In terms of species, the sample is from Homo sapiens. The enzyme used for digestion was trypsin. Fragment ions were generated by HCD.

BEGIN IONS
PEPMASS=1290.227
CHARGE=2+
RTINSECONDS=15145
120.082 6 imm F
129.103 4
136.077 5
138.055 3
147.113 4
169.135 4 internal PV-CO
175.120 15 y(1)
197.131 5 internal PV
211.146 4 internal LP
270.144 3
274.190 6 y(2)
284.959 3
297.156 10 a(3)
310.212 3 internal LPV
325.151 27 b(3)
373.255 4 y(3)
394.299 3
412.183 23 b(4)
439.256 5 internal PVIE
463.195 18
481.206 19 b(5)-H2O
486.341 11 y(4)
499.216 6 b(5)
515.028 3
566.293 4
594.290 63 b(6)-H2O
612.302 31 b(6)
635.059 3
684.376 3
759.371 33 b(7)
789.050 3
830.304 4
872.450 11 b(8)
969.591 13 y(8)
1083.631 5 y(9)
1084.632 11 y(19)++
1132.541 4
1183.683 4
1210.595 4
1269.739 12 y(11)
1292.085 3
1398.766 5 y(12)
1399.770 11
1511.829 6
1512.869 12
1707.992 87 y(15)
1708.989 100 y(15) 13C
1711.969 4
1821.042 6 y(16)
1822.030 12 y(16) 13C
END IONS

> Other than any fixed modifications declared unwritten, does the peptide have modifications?
Yes, list cyclisation to pyroglutamate on the N-terminus and carbamidomethylation on C17.

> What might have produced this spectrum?
[-17.0265]-QNVSSLFLPVIESVNPC[+57.0215]LILVVR
Conf.: high
Alternative assignments: n/a

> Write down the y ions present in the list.
y1, y2, y3, y4, y8, y9, y11, y12, y15, y16 and y19.

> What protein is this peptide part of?
Probable E3 ubiquitin-protein ligase HERC4 (HERC4, Q5GLZ8), residues 692 to 714.

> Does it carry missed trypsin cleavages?
None present.

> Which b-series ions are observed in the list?
b3, b4, b5, b6, b7 and b8.